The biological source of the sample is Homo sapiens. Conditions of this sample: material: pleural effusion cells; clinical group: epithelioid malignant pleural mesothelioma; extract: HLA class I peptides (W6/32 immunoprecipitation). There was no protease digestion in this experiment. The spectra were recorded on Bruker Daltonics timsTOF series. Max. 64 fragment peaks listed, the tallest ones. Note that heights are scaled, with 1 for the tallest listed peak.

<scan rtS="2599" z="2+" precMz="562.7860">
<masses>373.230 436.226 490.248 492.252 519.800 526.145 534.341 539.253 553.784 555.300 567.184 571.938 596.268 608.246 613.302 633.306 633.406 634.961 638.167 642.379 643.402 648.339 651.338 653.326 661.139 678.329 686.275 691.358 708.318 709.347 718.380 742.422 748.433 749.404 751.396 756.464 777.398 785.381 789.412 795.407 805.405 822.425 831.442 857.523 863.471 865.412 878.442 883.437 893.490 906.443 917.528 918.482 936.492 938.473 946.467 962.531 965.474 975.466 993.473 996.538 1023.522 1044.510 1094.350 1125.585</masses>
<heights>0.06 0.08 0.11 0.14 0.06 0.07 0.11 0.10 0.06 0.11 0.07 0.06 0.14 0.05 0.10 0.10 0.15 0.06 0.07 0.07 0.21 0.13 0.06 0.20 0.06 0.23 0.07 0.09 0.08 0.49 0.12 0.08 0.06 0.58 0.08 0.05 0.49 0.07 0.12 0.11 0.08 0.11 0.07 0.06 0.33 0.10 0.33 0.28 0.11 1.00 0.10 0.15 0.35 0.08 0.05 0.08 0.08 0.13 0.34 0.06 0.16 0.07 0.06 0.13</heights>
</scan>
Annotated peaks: int(FRW) (490.248) | b4 (492.252) | precursor-H2O 2+ (553.784) | y5 (633.306) | b5 (678.329) | a6 (749.404) | b6 (777.398) | y6 (789.412) | a7 (878.442) | b7 (906.443) | y7-H2O (918.482) | y7 (936.492) | a8 (965.474) | b8-H2O (975.466) | b8 (993.473) | y8 (1023.522)
Rank 1: TSFRWVESL (99%)
Formula: C52H77N13O15
Calculated monoisotopic mass: 1123.5662 Da
Explained intensity: 46%
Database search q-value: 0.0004
From protein: Fatty acid synthase (FASN, P49327)
Organism: Homo sapiens
Precursor neutral mass: 1123.557 Da